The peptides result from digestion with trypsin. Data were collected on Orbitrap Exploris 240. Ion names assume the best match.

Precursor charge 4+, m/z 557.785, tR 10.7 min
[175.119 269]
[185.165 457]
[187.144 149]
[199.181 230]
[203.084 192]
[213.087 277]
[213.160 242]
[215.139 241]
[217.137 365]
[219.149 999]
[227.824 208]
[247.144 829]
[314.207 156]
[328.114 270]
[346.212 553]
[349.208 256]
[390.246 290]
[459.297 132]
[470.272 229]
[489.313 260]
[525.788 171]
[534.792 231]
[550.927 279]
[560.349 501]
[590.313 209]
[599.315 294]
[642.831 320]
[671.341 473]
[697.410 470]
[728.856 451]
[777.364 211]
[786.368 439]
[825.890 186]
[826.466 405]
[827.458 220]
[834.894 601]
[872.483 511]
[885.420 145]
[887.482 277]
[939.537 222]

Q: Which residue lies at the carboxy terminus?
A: It is arginine (R).

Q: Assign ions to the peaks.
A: 175.119 -> y(1) +R, 390.246 -> y(3) +SK, 489.313 -> y(4) +V, 697.410 -> y(6) +HA, 349.208 -> y(6)(2+), 939.537 -> y(8) +IE, 470.272 -> y(8)(2+), 534.792 -> y(9)(2+) +E, 599.315 -> y(10)(2+) +E, 642.831 -> y(11)(2+) +S, 671.341 -> y(12)(2+) +G, 728.856 -> y(13)(2+) +D, 786.368 -> y(14)(2+) +D, 885.420 -> y(16)(2+) +TP, 247.144 -> b(2) +FV, 346.212 -> b(3) +V, 459.297 -> b(4) +I, 560.349 -> b(5) +T, 834.894 -> b(15)(2+), 525.788 -> y(9)-H2O(2+), 590.313 -> y(10)-H2O(2+), 777.364 -> y(14)-H2O(2+), 825.890 -> b(15)-H2O(2+), 219.149 -> a(2), 185.165 -> internal VI-CO, 187.144 -> internal IT-CO, 213.087 -> internal PD, 213.160 -> internal VI, 215.139 -> internal IT, 314.207 -> internal VIT, 328.114 -> internal PDD

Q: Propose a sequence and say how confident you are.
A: FVVITPDDGSEEIEHAVSKR, probability 99%

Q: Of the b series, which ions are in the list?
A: b2, b3, b4, b5 and b15.

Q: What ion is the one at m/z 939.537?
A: The peak at m/z 939.537 is the ion y(8), which here means the last 8 residues (IEHAVSKR), charge 1+.

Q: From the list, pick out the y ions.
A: y1, y3, y4, y6, y8, y9, y10, y11, y12, y13, y14 and y16.